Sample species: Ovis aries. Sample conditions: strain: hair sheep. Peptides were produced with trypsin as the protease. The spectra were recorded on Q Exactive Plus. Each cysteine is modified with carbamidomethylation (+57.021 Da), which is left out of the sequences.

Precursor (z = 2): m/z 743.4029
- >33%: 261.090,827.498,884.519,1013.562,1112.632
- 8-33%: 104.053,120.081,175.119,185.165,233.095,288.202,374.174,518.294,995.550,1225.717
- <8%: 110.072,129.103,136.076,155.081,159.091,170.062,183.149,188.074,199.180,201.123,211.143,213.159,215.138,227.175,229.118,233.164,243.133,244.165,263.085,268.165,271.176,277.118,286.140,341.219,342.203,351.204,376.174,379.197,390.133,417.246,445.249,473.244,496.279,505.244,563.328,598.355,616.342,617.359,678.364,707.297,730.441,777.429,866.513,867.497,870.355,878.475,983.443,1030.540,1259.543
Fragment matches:
175.119	y1
288.202	y2
417.246	y3
518.294	y4
617.359	y5
730.441	y6
827.498	y7
884.519	y8
1013.562	y9
1112.632	y10
1225.717	y11
261.090	b2
374.174	b3
473.244	b4
271.176	y2-NH3
866.513	y8-H2O
867.497	y8-NH3
995.550	y9-H2O
233.095	a2
445.249	a4
155.081	int(GP)
183.149	int(PL-CO)
185.165	int(IV-CO)
201.123	int(VT)
211.143	int(PL)
213.159	int(IV)
215.138	int(EI-CO)
229.118	int(VE)
243.133	int(EI)
268.165	int(GPL)
286.140	int(VEG)
342.203	int(EIV)
104.053	imm. M
Possible peptides: {"MEIVEGPLVTEIR": 0.99}
Formula: C65H112N16O21S; Calculated mass: 1484.7909 Da; Mass error: +0.3 ppm; Matched intensity: 83%; Cleavages seen: 11 of 12; Order taken from the database: M1-E2